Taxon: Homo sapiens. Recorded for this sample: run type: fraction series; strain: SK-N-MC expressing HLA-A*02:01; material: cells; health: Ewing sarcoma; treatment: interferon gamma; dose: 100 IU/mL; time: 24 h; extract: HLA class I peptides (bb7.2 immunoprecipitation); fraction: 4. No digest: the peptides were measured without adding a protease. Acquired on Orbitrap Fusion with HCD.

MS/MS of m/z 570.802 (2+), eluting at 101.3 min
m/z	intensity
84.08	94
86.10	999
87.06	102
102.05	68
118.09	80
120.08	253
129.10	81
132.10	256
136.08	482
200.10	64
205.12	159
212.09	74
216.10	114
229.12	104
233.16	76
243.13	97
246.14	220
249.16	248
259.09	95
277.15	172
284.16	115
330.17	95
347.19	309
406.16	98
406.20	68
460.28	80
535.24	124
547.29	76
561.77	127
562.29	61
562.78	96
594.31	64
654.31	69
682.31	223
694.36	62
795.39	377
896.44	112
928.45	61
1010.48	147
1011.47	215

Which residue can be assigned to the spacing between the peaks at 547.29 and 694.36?
Taking the difference yields 147.07, in agreement with phenylalanine (F), residue mass 147.07.

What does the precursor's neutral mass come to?
With 1.00728 as the proton mass, (m/z − 1.00728) × 2 = 1139.589 Da.

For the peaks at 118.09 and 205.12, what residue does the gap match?
Peak-to-peak difference 87.03; matches serine (S), residue mass 87.03.

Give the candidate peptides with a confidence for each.
AQYALFLESV
ID confidence: very strong, 99%

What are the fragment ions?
{"118.09": "y1+", "205.12": "y2+", "594.31": "y5+", "200.10": "b2+", "547.29": "b5+", "694.36": "b6+", "562.29": "precursor-NH3++", "330.17": "LES internal", "86.10": "L/I immonium", "102.05": "E immonium", "120.08": "F immonium", "136.08": "Y immonium"}
Looks chimeric with: YLEEFITNI (2+, m/z 571.29): y1+ 132.10, y2+ 246.14, b2+ 277.15, y3+ 347.19, b3+ 406.20, y4+ 460.28, b4+ 535.24, b5+ 682.31, b6+ 795.39, b7+ 896.44, b8+ 1010.48